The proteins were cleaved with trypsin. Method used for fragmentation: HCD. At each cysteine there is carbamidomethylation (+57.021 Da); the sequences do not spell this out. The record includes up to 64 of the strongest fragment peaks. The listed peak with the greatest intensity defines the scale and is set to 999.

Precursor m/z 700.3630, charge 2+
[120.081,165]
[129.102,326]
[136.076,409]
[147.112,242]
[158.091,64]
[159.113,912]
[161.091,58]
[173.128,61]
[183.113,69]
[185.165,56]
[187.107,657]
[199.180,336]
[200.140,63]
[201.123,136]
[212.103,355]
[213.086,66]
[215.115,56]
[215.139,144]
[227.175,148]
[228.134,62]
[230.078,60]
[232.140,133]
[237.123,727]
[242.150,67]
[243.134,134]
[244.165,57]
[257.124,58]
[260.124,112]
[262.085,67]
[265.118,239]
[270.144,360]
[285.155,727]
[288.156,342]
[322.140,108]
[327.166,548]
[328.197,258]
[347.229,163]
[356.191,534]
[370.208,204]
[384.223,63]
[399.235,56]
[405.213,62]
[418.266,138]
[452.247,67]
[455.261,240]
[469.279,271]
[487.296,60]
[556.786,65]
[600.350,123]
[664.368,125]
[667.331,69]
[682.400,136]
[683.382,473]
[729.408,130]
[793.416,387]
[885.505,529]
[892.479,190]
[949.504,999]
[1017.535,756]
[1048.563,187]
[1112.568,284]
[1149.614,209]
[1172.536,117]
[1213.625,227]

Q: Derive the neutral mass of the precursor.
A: First m/z − 1.00728, then × 2: 1398.711 Da.

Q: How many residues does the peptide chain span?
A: 13 amino acid residues.

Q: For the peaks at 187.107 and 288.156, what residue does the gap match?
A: The difference is 101.049, which corresponds to threonine (T), residue mass 101.048.

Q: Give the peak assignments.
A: 147.112 [y1 +K] | 347.229 [y3 +SL] | 418.266 [y4 +A] | 664.368 [y6 +M[Oxidation]V] | 793.416 [y7 +E] | 892.479 [y8 +V] | 949.504 [y9 +G] | 1112.568 [y10 +Y] | 556.786 [y10 2+] | 1213.625 [y11 +T] | 187.107 [b2 +SV] | 288.156 [b3 +T] | 129.102 [y1-H2O] | 885.505 [y9-CH4SO] | 1048.563 [y10-CH4SO] | 1149.614 [y11-CH4SO] | 270.144 [b3-H2O] | 159.113 [a2] | 322.140 [internal TYG] | 136.076 [imm(Y)]

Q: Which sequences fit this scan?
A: SVTYGVEM[Oxidation]VASLK
P(correct): 99%